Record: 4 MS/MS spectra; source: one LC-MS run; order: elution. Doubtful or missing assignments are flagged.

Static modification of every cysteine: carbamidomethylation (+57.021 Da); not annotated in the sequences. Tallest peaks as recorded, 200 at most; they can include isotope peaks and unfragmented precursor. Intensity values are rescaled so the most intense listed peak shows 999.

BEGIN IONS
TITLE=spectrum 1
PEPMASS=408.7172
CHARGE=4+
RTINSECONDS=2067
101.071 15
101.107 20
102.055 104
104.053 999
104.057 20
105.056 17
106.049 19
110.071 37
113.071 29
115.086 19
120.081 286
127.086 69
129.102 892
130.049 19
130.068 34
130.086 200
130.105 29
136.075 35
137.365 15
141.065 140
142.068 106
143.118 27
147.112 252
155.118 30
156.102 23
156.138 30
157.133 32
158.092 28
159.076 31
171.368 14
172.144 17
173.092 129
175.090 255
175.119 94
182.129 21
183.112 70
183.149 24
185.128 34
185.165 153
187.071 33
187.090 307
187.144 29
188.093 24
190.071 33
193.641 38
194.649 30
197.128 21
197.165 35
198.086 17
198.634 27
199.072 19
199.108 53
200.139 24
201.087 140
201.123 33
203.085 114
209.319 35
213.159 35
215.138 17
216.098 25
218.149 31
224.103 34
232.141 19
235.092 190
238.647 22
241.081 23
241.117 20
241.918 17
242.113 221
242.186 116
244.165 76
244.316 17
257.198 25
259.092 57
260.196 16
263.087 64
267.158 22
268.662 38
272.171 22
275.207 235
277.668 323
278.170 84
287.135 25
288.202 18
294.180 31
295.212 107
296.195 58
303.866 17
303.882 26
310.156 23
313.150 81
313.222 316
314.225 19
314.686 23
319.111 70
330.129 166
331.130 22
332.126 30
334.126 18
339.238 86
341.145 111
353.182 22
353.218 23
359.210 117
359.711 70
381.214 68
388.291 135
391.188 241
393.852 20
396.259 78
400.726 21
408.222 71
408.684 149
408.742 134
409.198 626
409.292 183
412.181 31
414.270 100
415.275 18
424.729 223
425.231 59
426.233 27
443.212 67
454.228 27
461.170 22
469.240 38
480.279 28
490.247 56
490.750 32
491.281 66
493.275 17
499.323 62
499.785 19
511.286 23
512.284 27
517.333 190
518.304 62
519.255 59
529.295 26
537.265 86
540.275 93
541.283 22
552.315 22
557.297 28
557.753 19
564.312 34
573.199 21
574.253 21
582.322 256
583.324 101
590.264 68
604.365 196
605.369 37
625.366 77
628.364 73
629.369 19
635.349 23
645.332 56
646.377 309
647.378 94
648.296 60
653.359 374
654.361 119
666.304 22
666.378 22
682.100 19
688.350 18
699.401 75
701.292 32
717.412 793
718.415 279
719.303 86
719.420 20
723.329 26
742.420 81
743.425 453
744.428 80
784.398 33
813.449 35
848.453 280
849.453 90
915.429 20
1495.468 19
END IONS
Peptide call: KAITD[-18.0106]AAMMAEELKK, probability 70%; else KAIT[-18.0106]DAAMMAEELKK, probability 15%
Neutral mass: 1630.840 Da
Assignments, taking the likeliest candidate:
147.112 → y1
275.207 → y2
388.291 → y3
194.649 → y3^2
517.333 → y4
646.377 → y5
717.412 → y6
359.210 → y6^2
848.453 → y7
424.729 → y7^2
490.247 → y8^2
200.139 → b2
313.222 → b3
414.270 → b4
511.286 → b5
582.322 → b6
653.359 → b7
784.398 → b8
129.102 → y1-18
130.086 → y1-17
257.198 → y2-18
499.323 → y4-18
628.364 → y5-18
314.686 → y5-18^2
699.401 → y6-18
182.129 → b2-18
183.112 → b2-17
295.212 → b3-18
296.195 → b3-17
396.259 → b4-18
198.634 → b4-18^2
493.275 → b5-18
564.312 → b6-18
635.349 → b7-18
101.107 → a1
172.144 → a2
625.366 → a7
157.133 → int AI-28
173.092 → int AE-28
175.090 → int AM-28
185.128 → int AI
187.144 → int IT-28
197.128 → int IT-18
199.072 → int TD[-18.0106]
201.087 → int AE
203.085 → int AM
215.138 → int IT
235.092 → int MM-28
241.081 → int EE-18
242.186 → int LK
259.092 → int EE
263.087 → int MM
330.129 → int AEE
332.126 → int MAE
334.126 → int AMM
341.145 → int TD[-18.0106]AA
443.212 → int AEEL
461.170 → int MAEE
102.055 → immonium E
104.053 → immonium M
105.056 → immonium M+i
314.225 → b3+i
331.130 → int AEE+i
359.711 → y6^2+i
415.275 → b4+i
425.231 → y7^2+i
490.750 → y8^2+i
583.324 → b6+i
629.369 → y5-18+i
647.378 → y5+i
654.361 → b7+i
718.415 → y6+i
719.420 → y6+2i
849.453 → y7+i

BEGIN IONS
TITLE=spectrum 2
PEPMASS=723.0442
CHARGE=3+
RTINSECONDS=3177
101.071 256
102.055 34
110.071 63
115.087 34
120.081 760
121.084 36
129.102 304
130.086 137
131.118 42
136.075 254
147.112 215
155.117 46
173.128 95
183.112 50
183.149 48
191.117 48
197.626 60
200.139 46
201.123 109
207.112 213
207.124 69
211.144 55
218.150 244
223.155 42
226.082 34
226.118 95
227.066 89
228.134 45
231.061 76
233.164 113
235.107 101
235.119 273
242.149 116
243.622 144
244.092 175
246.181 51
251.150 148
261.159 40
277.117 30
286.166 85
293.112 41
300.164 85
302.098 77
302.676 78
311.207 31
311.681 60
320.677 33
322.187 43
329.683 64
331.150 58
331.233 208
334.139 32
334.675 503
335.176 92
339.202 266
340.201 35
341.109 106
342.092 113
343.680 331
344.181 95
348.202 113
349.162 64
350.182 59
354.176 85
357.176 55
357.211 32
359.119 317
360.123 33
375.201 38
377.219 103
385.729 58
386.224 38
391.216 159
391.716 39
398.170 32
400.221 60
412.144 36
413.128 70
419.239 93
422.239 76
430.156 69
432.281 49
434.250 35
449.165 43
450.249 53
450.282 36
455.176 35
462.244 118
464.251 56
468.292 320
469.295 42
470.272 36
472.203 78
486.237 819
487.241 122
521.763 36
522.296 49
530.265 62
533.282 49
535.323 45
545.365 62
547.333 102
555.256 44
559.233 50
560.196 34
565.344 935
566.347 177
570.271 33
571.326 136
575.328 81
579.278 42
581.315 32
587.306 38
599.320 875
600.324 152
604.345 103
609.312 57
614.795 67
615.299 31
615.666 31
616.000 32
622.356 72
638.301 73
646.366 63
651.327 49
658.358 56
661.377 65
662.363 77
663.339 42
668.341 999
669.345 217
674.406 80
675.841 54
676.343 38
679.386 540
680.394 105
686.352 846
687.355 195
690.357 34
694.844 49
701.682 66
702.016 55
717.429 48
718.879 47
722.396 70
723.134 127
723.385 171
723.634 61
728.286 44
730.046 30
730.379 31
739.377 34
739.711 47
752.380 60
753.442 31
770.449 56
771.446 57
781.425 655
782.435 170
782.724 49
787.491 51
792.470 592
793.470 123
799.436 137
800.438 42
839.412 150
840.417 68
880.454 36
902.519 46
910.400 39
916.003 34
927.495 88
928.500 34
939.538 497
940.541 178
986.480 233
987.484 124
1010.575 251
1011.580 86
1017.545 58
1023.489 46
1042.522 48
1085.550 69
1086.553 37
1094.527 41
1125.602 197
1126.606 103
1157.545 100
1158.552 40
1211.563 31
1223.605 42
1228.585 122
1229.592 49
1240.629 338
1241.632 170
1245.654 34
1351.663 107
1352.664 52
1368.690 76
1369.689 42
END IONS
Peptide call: not identified
Neutral mass: 2166.111 Da

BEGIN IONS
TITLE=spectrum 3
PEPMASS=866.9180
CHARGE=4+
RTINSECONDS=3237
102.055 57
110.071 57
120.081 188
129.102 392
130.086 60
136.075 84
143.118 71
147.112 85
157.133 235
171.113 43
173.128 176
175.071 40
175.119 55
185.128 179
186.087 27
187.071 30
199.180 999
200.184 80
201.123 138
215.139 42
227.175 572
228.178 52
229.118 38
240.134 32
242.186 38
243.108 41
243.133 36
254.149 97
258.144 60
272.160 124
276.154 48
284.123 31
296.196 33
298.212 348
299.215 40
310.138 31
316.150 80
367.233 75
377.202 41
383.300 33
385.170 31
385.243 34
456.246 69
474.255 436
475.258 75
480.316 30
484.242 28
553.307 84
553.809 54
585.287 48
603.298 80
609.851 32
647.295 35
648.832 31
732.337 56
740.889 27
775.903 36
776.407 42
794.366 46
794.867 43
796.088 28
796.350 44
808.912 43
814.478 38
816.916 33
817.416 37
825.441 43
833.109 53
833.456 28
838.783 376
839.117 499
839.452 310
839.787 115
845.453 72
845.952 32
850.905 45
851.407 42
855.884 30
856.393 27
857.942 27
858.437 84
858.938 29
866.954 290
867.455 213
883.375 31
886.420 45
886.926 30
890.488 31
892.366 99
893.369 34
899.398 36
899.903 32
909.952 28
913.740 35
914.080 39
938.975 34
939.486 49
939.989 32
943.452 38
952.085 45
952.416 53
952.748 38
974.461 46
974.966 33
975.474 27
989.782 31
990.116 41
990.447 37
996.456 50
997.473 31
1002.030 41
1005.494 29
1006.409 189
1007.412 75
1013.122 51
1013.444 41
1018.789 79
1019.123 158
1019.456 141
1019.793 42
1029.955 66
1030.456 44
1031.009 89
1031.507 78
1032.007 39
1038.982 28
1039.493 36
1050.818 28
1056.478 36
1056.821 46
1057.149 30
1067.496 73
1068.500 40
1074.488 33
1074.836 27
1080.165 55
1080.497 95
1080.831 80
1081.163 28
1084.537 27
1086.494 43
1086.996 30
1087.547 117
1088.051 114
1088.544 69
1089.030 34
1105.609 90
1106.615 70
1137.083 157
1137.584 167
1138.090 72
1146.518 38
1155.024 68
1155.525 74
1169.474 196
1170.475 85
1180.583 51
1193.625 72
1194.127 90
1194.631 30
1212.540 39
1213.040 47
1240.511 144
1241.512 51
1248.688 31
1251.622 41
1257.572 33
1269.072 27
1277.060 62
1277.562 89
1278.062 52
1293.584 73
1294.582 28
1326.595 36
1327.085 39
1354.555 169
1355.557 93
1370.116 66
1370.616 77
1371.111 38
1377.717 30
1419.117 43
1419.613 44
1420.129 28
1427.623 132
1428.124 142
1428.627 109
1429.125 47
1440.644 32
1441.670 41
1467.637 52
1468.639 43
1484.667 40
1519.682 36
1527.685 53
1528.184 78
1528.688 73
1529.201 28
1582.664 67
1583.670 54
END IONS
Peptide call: LIALSIDSVEDHLAW[+3.9949]SKDINAYNCEEPTEK, probability 85%
Molecular formula: C150H234N38O54S
Neutral mass: 3463.643 Da
Assignments:
147.112 → y1
276.154 → y2
377.202 → y3
474.255 → y4
603.298 → y5
732.337 → y6
892.366 → y7
1006.409 → y8
1169.474 → y9
1240.511 → y10
1354.555 → y11
1467.637 → y12
1582.664 → y13
855.884 → y14^2
899.398 → y15^2
1029.955 → y17^2
1086.494 → y18^2
1155.024 → y19^2
1212.540 → y20^2
1277.060 → y21^2
1326.595 → y22^2
1370.116 → y23^2
913.740 → y23^3
1427.623 → y24^2
952.085 → y24^3
989.782 → y25^3
1527.685 → y26^2
1018.789 → y26^3
1056.478 → y27^3
1080.165 → y28^3
227.175 → b2
298.212 → b3
858.437 → b23^3
129.102 → y1-18
130.086 → y1-17
258.144 → y2-18
456.246 → y4-18
229.118 → y4-17^2
585.287 → y5-18
1146.518 → y19-17^2
1419.117 → y24-17^2
480.316 → b5-18
199.180 → a2
157.133 → int IA-28
173.128 → int LS-28
185.128 → int IA
186.087 → int NA
201.123 → int LS
254.149 → int ALS-18
272.160 → int ALS
316.150 → int SID
385.243 → int IALS
102.055 → immonium E
110.071 → immonium H
136.075 → immonium Y
200.184 → a2+i
228.178 → b2+i
299.215 → b3+i
475.258 → y4+i
856.393 → y14^2+i
893.369 → y7+i
899.903 → y15^2+i
914.080 → y23^3+i
952.416 → y24^3+i
952.748 → y24^3+2i
990.116 → y25^3+i
990.447 → y25^3+2i
1007.412 → y8+i
1019.123 → y26^3+i
1019.456 → y26^3+2i
1019.793 → y26^3+3i
1030.456 → y17^2+i
1056.821 → y27^3+i
1057.149 → y27^3+2i
1080.497 → y28^3+i
1080.831 → y28^3+2i
1081.163 → y28^3+3i
1086.996 → y18^2+i
1155.525 → y19^2+i
1170.475 → y9+i
1213.040 → y20^2+i
1241.512 → y10+i
1277.562 → y21^2+i
1278.062 → y21^2+2i
1327.085 → y22^2+i
1355.557 → y11+i
1370.616 → y23^2+i
1371.111 → y23^2+2i
1419.613 → y24-17^2+i
1428.124 → y24^2+i
1428.627 → y24^2+2i
1429.125 → y24^2+3i
1468.639 → y12+i
1528.184 → y26^2+i
1528.688 → y26^2+2i
1529.201 → y26^2+3i
1583.670 → y13+i

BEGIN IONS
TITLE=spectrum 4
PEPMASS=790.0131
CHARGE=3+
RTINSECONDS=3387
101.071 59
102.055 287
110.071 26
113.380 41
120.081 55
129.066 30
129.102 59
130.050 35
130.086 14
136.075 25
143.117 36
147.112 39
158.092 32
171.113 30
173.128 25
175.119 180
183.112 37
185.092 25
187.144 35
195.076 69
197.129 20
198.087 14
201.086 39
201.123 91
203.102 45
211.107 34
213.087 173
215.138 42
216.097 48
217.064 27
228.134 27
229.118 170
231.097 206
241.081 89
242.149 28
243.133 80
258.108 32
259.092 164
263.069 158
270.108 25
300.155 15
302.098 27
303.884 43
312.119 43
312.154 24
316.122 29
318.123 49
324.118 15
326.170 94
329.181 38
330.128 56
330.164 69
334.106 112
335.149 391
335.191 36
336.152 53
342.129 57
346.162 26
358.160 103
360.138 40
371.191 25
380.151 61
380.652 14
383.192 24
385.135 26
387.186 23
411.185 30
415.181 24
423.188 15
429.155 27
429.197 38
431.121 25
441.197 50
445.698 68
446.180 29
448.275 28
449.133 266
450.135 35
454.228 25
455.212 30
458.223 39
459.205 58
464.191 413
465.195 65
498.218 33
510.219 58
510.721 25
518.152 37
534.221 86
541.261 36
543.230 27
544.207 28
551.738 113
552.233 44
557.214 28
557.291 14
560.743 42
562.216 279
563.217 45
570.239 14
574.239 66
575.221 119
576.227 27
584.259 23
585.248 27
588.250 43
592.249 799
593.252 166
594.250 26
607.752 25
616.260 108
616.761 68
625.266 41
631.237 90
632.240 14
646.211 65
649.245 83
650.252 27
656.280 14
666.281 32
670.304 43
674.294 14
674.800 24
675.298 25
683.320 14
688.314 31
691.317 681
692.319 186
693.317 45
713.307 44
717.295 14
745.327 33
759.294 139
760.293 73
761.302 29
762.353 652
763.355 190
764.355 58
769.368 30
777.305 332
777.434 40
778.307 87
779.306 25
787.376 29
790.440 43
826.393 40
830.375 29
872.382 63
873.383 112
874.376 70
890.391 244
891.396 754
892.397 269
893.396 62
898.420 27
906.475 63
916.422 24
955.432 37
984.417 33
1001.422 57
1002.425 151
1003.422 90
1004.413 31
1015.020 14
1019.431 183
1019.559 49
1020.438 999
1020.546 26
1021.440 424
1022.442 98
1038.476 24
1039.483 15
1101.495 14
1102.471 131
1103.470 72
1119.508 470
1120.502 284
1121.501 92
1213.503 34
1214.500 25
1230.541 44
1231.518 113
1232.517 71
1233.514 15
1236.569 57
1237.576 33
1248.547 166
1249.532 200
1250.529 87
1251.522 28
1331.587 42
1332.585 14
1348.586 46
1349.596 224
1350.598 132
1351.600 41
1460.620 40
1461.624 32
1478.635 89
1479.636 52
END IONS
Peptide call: M[+15.9949]DADLSQLQ[+0.9840]TEVEEAVQECR, probability 99%
Molecular formula: C94H154N26O41S2
Neutral mass: 2367.017 Da
Assignments:
175.119 → y1
335.149 → y2
464.191 → y3
592.249 → y4
691.317 → y5
346.162 → y5^2
762.353 → y6
891.396 → y7
1020.438 → y8
1119.508 → y9
1248.547 → y10
1349.596 → y11
675.298 → y11^2
1478.635 → y12
263.069 → b2
334.106 → b3
449.133 → b4
562.216 → b5
649.245 → b6
777.305 → b7
890.391 → b8
1019.431 → b9
1249.532 → b11
1348.586 → b12
158.092 → y1-17
318.123 → y2-17
446.180 → y3-18
574.239 → y4-18
575.221 → y4-17
674.294 → y5-17
745.327 → y6-17
873.383 → y7-18
1101.495 → y9-18
551.738 → y9-17^2
1230.541 → y10-18
616.260 → y10-17^2
270.108 → b3-64
385.135 → b4-64
431.121 → b4-18
498.218 → b5-64
544.207 → b5-18
585.248 → b6-64
631.237 → b6-18
713.307 → b7-64
759.294 → b7-18
826.393 → b8-64
872.382 → b8-18
955.432 → b9-64
1001.422 → b9-18
1102.471 → b10-18
1231.518 → b11-18
534.221 → a5
143.117 → int AV-28
171.113 → int AV
173.128 → int LS-28
183.112 → int LS-18
198.087 → int SQ-18
201.086 → int EA
201.123 → int LS
203.102 → int Q[+0.9840]T-28
213.087 → int Q[+0.9840]T-18
215.138 → int LQ[+0.9840]-28
216.097 → int SQ
228.134 → int VQ
229.118 → int DL
231.097 → int Q[+0.9840]T
241.081 → int EE-18
242.149 → int QL
243.133 → int LQ[+0.9840]
258.108 → int QE
259.092 → int EE
300.155 → int ADL
302.098 → int DAD
312.119 → int EEA-18
312.154 → int TEV-18
329.181 → int LSQ
330.128 → int EEA
330.164 → int TEV
342.129 → int Q[+0.9840]TE-18
358.160 → int EVE
360.138 → int Q[+0.9840]TE
371.191 → int QLQ[+0.9840]
387.186 → int ADLS
415.181 → int DADL
429.197 → int VEEA
458.223 → int SQLQ[+0.9840]
459.205 → int Q[+0.9840]TEV
101.071 → immonium Q
102.055 → immonium E
336.152 → y2+i
450.135 → b4+i
465.195 → y3+i
563.217 → b5+i
576.227 → y4-17+i
593.252 → y4+i
616.761 → y10-17^2+i
632.240 → b6-18+i
650.252 → b6+i
692.319 → y5+i
693.317 → y5+2i
760.293 → b7-18+i
761.302 → b7-18+2i
763.355 → y6+i
764.355 → y6+2i
778.307 → b7+i
779.306 → b7+2i
892.397 → y7+i
893.396 → y7+2i
1021.440 → y8+i
1022.442 → y8+2i
1103.470 → b10-18+i
1120.502 → y9+i
1121.501 → y9+2i
1232.517 → b11-18+i
1233.514 → b11-18+2i
1250.529 → b11+i
1251.522 → b11+2i
1350.598 → y11+i
1351.600 → y11+2i
1479.636 → y12+i

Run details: The material is from Homo sapiens. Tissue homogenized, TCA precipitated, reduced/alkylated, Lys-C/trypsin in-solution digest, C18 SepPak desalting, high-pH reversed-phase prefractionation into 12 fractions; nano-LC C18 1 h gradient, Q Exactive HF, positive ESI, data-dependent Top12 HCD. Experimental condition: material: right atrium biopsy; clinical group: mitral valve regurgitation; fraction: 12. Enzyme used for proteolysis: trypsin. Note that fragmentation was by HCD.